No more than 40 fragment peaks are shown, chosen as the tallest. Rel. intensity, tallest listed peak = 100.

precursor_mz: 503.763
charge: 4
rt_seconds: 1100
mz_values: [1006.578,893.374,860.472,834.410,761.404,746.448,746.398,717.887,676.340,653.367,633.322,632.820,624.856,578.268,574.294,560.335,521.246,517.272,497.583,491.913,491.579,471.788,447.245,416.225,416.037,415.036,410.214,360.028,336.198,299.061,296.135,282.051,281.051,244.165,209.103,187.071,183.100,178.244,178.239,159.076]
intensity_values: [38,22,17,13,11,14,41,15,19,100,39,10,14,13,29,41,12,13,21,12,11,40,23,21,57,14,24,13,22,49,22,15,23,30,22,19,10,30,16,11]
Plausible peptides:
  AHSPQGEGEIPLHRGEAVK (90%)
Modifications: none
Calculated mass: 2011.0235 Da
Intensity explained: 37%
Source protein: SH3 and multiple ankyrin repeat domains protein 3 (SHANK3, Q9BYB0)
Residues: 556-574
Organism: Homo sapiens
Order not shown by the fragments: A1-H2, P4-Q5, P11-K19
Labelled peaks: 209.103 = b2, 296.135 = b3, 336.198 = y9^3, 521.246 = b5, 560.335 = y10^2, 578.268 = b6, 624.856 = y11^2, 653.367 = y12^2, 717.887 = y13^2, 746.398 = y14^2, 893.374 = b9, 1006.578 = y9

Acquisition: This sample is of Homo sapiens origin. Sample details: material: post mortem brain cortex. Proteins were digested with trypsin. Acquisition: HCD on Orbitrap Fusion Lumos.